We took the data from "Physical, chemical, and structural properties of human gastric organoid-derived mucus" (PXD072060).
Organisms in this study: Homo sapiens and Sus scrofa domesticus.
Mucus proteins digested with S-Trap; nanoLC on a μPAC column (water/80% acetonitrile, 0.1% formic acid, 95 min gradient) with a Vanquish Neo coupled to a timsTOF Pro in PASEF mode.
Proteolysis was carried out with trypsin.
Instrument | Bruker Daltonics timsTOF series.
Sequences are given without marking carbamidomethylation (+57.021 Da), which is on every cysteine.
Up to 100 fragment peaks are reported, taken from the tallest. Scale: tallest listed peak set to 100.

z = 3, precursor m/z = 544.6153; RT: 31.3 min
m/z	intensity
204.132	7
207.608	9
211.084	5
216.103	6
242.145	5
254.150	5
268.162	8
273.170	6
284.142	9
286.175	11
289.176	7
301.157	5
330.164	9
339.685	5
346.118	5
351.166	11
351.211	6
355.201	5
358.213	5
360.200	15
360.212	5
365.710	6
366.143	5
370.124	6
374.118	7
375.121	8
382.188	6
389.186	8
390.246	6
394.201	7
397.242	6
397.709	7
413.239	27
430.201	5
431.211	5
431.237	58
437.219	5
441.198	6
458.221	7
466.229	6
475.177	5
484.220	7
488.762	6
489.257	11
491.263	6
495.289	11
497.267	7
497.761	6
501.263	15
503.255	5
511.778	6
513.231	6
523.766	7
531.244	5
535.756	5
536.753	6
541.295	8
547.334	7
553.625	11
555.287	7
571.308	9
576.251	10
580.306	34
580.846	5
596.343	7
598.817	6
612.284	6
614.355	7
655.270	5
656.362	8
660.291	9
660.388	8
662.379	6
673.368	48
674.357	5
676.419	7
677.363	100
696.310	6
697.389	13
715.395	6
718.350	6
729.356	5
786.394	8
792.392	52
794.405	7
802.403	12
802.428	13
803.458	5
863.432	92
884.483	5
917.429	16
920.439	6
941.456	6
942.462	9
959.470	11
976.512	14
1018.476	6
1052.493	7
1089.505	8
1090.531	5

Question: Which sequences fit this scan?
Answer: ALTSQLTDEELAQGR
Assignment confidence: firm

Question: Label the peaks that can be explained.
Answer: 207.608 y4-NH3 2+; 268.162 b3-H2O; 286.175 b3; 330.164 internal LTD; 355.201 b4-H2O; 360.200 y3; 374.118 internal DEE; 431.237 y4; 458.221 internal QLTD; 501.263 b5; 596.343 b6-H2O; 614.355 b6; 673.368 y6; 697.389 b7-H2O; 715.395 b7; 802.403 y7; 917.429 y8; 941.456 b9-H2O; 959.470 b9; 1018.476 y9

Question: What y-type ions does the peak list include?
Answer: y3, y4, y6, y7, y8 and y9.

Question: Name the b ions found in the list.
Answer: b3, b5, b6, b7 and b9.

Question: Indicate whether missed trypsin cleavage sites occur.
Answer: Zero.

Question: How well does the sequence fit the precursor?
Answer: theoretical_mz=544.6127; error=+4.8 ppm.